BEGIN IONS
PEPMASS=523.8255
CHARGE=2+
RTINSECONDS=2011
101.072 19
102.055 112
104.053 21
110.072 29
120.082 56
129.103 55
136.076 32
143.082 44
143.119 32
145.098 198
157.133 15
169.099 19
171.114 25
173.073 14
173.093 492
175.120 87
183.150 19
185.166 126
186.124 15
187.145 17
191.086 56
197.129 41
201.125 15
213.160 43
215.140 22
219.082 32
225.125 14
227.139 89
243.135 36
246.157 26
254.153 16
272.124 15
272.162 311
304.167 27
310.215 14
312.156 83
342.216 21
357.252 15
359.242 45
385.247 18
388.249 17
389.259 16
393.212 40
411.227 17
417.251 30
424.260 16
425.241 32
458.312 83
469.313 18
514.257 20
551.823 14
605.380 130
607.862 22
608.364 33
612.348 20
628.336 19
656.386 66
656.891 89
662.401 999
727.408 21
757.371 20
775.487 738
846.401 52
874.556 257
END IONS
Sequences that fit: {"TAVIGFVLAR": "99%"}
Modifications: none
Calculated mass: 1045.6284 Da
Error: +7.7 ppm
Backbone bonds with an ion: 8 of 9
Source protein: 5'-deoxynucleotidase (DVU_2436, Q729B5)
Residues: 54-63
Organism: Nitratidesulfovibrio vulgaris
Residues whose order the peaks leave open: T1-A2
Explained peaks:
y1: 175.12
y2: 246.16
y3: 359.24
y4: 458.31
y5: 605.38
y6: 662.40
y7: 775.49
y7++: 388.25
y8: 874.56
b2: 173.09
b3: 272.16
b4: 385.25
y3-NH3: 342.22
b3-H2O: 254.15
b5-H2O: 424.26
a2: 145.10
a4: 357.25
internal-AV-CO: 143.12
internal-AV: 171.11
internal-VI-CO: 185.17
internal-VI: 213.16
internal-GFV: 304.17
internal-VIGF: 417.25
immonium F: 120.08

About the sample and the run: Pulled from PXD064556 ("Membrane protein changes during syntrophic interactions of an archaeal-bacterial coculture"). Organisms in this study: Nitratidesulfovibrio vulgaris str. Hildenborough and Methanococcus maripaludis S2. Experimental condition: material: whole cells; medium: CCMA medium, anaerobic, 37 °C; time: stationary phase. Digestion enzyme: trypsin. Acquisition: HCD on Orbitrap Exploris 480.